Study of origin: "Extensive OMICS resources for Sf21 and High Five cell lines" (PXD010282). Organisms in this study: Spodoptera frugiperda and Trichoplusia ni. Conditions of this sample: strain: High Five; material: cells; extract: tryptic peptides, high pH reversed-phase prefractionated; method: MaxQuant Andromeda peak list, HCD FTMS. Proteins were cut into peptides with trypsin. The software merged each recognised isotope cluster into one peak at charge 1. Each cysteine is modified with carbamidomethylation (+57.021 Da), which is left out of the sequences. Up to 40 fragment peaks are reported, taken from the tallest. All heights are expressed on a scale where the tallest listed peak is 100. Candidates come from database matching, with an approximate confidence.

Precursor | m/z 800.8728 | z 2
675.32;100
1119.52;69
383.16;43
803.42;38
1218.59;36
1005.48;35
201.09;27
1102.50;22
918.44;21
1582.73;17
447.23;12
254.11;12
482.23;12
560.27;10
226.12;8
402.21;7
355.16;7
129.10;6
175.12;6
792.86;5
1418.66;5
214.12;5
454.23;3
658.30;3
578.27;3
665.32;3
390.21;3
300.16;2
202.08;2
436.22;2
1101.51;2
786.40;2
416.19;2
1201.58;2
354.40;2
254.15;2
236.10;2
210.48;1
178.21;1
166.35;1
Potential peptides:
* (-17.03)-QAAEVNSDKPMGSQR	99%
PTMs: cyclisation to pyroglutamate on the N-terminus | Calculated mass: 1599.7311 Da | Explained intensity: 92% | Backbone bonds with an ion: 12 of 14 | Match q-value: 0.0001 | Neutral mass: 1599.731 Da
Annotated peaks: y6+ at 675.32; y10+ at 1119.52; b4+ at 383.16; y7+ at 803.42; y11+ at 1218.59; y9+ at 1005.48; internal AE at 201.09; y10-NH3+ at 1102.50; y8+ at 918.44; y4+ at 447.23; b3+ at 254.11; b5+ at 482.23; y10++ at 560.27; a3+ at 226.12; y7++ at 402.21; a4+ at 355.16; y1+ at 175.12; y13+ at 1418.66; internal VN at 214.12; y6-NH3+ at 658.30; y5+ at 578.27; y12-H2O++ at 665.32; y3+ at 390.21; internal AEV at 300.16; internal NS at 202.08; y10-H2O+ at 1101.51; y7-NH3+ at 786.40; b3-H2O+ at 236.10